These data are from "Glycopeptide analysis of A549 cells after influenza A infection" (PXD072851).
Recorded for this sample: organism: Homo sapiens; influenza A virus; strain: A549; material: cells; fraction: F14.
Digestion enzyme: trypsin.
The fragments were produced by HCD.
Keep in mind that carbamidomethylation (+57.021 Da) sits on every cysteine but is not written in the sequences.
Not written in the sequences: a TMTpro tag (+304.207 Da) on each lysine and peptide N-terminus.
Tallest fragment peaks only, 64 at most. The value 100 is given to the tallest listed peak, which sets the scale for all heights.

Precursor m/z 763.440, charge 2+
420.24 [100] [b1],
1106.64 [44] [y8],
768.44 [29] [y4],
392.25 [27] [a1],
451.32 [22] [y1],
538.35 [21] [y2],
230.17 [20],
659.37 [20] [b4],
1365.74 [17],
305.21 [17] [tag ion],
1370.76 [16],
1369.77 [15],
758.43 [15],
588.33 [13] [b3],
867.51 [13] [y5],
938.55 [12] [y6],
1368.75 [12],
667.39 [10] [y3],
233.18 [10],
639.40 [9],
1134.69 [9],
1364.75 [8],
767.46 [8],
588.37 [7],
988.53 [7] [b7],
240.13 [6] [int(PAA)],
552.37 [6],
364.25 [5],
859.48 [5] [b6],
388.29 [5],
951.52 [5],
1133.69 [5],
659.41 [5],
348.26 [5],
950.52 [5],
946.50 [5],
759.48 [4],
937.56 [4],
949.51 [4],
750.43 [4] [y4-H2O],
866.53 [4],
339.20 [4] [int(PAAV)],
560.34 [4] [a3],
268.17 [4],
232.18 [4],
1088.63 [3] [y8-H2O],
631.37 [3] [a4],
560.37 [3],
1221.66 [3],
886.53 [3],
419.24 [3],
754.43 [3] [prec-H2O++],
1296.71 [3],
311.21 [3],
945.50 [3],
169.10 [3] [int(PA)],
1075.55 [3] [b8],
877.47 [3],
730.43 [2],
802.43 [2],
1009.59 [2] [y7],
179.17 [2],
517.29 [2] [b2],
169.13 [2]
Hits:
#1 DPAAVTESK (confidence 0.99)
Theoretical neutral mass: 1524.8645 Da | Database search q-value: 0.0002 | Protein match: Signal peptide peptidase (HM13, Q8TCT9) | Protein positions: 353-361 | Precursor neutral mass: 1524.865 Da
Probable co-eluting peptide: SPVAVQSTK/2 at m/z 762.97, with y2 (552.37), b3 (588.37), y3 (639.40), b4 (659.41), y4 (767.46), y5 (866.53), b6 (886.53), y6 (937.56), y8 (1133.69)